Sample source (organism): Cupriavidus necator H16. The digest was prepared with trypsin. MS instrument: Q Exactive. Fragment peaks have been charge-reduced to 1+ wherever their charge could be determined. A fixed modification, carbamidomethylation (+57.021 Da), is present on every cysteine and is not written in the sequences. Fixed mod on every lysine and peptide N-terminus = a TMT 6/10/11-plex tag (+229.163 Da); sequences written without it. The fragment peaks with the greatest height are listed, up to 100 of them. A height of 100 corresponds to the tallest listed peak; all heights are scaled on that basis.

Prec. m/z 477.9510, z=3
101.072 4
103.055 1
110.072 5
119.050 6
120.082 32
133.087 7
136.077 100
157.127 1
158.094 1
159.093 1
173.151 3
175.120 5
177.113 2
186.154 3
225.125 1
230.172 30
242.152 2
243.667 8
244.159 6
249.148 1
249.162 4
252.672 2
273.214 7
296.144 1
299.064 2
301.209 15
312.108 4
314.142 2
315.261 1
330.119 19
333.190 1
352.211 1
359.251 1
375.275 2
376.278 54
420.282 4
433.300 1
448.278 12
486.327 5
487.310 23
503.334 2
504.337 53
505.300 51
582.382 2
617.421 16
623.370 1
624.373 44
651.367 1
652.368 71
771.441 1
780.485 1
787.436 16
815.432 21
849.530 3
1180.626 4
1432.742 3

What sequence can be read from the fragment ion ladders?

For precursor m/z 477.9510 and charge 3+: neutral mass 1430.831 Da.

Take water plus a proton (19.018) as the start and read the y series from the C-terminus:
y1 376.278: +357.260 = K(+229.16)
y2 504.337: +128.059 = Q
y3 617.421: +113.084 = L/I
y4 780.485: +163.064 = Y
Interval from the last y ion to the full peptide (MH+): 651.35 = residues not identified by this step

Series: b; read from: N-terminus; start: a proton (1.007):
b1 301.209: +300.202 = A with the terminal +229.16
b2 448.278: +147.069 = F
b3 505.300: +57.022 = G
b4 652.368: +147.068 = F
b5 815.432: +163.064 = Y
Last b ion to MH+ minus water: 598.40 = residues not identified by this step

The sequence assigned to this spectrum is AFGFYLQK, and its computed mass is 1430.833 Da. These steps cannot tell L from I.

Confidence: 99%
Ion assignments: 376.278 y1; 504.337 y2; 252.672 y2 2+; 617.421 y3; 780.485 y4; 301.209 b1; 448.278 b2; 505.300 b3; 652.368 b4; 815.432 b5; 359.251 y1-NH3; 486.327 y2-H2O; 487.310 y2-NH3; 244.159 y2-NH3 2+; 273.214 a1; 420.282 a2; 624.373 a4; 787.436 a5; 242.152 int(LQ); 101.072 imm Q; 120.082 imm F; 136.077 imm Y; 230.172 tag ion